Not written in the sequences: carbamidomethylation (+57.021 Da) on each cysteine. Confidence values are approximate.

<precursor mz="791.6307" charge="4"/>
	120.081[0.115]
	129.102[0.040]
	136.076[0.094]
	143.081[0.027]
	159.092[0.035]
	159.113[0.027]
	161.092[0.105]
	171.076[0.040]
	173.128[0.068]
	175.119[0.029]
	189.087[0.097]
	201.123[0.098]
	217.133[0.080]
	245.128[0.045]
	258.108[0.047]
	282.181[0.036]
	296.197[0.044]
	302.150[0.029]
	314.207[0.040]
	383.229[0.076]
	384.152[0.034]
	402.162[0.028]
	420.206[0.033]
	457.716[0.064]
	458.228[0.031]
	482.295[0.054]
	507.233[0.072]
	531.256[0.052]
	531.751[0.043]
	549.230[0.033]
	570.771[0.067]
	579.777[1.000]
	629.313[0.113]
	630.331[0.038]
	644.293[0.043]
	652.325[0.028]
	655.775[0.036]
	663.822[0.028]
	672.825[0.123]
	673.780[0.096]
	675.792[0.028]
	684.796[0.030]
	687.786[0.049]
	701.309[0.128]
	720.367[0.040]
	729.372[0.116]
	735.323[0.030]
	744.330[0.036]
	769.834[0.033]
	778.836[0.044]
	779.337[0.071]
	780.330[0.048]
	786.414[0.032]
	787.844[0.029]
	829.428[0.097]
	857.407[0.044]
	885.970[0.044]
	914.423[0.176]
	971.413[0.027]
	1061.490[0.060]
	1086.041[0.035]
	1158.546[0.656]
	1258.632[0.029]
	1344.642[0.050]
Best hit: TSSGSFGGNEGFTYISLLSVPFGGVGHSGMGR at M+1 (confidence 90%)
Mods: none; Elemental formula: C139H208N38O45S; Theoretical neutral mass: 3161.4876 Da; Intensity explained: 78%; Cleavages seen: 15 of 31; Protein: Aldehyde dehydrogenase family 3 member B2 (ALDH3B2, P48448); Protein's organism: Homo sapiens; Order not fixed by the main ion series: T1-S2, S3-Y14, S16-L17, G24-V25, G29-G31
Peaks accounted for: y1 175.12 | y4 420.21 | y5 507.23 | y6 644.29 | y7 701.31 | y9 857.41 | y10 914.42 | y10²⁺ 457.72 | y11 1061.49 | y11²⁺ 531.26 | y12 1158.55 | y12²⁺ 579.78 | y13²⁺ 629.31 | y14 1344.64 | y14²⁺ 672.83 | y15²⁺ 729.37 | y17²⁺ 829.43 | y18²⁺ 885.97 | b2 189.09 | y12-H2O²⁺ 570.77 | y14-H2O²⁺ 663.82 | y15-H2O²⁺ 720.37 | b2-H2O 171.08 | b3-H2O 258.11 | b5-H2O 402.16 | b6-H2O 549.23 | a2 161.09 | int IS-CO 173.13 | int IS 201.12 | int PF-CO 217.13 | int PF 245.13 | int ISL-H2O 296.20 | int PFG 302.15 | int ISL 314.21 | imm. F 120.08 | imm. Y 136.08

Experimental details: organism=Homo sapiens. Digest: trypsin. Ion dissociation was performed by HCD.